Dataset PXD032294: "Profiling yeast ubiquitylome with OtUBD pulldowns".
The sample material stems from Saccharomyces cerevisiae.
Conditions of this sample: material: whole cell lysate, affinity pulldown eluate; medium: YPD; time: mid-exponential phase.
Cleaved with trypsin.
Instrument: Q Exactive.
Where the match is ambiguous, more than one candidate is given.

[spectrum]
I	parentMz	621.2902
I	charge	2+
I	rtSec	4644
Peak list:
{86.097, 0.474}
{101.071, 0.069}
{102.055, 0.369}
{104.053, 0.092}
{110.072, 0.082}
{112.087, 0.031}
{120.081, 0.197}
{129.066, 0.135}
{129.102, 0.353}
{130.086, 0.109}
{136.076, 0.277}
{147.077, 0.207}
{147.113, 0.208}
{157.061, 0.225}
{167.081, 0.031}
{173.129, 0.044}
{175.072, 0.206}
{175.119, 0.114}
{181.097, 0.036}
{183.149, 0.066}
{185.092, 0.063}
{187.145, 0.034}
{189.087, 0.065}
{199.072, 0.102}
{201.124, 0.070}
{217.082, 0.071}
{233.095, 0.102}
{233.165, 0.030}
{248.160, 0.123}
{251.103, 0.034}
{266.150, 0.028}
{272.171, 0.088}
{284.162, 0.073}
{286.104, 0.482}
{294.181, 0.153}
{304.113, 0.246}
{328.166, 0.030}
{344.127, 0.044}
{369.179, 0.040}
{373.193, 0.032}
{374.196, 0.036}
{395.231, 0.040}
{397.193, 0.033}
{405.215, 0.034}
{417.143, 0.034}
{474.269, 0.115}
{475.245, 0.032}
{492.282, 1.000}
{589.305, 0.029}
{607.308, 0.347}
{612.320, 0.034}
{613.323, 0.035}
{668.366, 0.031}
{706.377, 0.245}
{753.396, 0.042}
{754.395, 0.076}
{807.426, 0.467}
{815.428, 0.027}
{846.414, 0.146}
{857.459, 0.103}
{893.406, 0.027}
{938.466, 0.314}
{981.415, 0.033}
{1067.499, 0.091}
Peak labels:
y4: 492.28
b3-H2O: 286.10
y7: 807.43
Imm-E: 102.06
y1-H2O: 129.10
y5: 607.31
y8: 938.47
b3: 304.11
y6: 706.38
b2-H2O: 157.06
y1: 147.11
a2: 147.08
b2: 175.07
Imm-F: 120.08
y2: 294.18
y4-H2O: 474.27
y1-NH3: 130.09
int(MT): 233.10
int(SE-H2O): 199.07
Imm-M: 104.05
y9: 1067.50
int(SE): 217.08
int(TV): 201.12
int(SE-CO): 189.09
int(TV-CO): 173.13
y3: 395.23
b4-H2O: 417.14
Top hit: SSEMTVDPTFK
Probability correct: 99%
Share of listed intensity explained: 69% | Protein's organism: Saccharomyces cerevisiae